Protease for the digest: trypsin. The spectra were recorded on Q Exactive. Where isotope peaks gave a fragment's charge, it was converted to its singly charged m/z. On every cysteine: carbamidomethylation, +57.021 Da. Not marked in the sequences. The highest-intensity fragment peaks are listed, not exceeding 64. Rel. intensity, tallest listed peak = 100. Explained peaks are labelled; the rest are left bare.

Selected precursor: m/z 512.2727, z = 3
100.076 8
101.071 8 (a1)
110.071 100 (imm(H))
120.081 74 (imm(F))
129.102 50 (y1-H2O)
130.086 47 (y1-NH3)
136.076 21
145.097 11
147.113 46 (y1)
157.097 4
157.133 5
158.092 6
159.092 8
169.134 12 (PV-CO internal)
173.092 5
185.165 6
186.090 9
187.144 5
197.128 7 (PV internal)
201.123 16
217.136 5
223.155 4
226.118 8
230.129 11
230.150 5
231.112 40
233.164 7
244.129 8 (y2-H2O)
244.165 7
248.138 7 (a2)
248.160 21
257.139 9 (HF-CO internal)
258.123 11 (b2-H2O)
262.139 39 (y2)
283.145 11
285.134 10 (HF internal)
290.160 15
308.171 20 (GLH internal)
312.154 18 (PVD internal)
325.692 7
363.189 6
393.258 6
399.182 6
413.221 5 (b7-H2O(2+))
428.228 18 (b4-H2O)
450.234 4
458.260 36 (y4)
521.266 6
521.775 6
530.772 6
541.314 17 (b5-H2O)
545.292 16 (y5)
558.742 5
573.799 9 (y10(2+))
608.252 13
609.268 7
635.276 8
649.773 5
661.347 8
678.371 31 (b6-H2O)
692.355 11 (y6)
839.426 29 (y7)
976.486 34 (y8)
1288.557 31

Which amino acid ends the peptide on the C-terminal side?
Lysine (K).

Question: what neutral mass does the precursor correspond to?
1533.796 Da; that is (m/z − 1.00728) times 3.

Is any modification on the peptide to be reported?
No, nothing to report.

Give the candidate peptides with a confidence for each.
QFIGLHFFSPVDK
Match confidence: 99%

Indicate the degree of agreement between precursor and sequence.
Theoretical m/z 512.2733; mass error -1.1 ppm.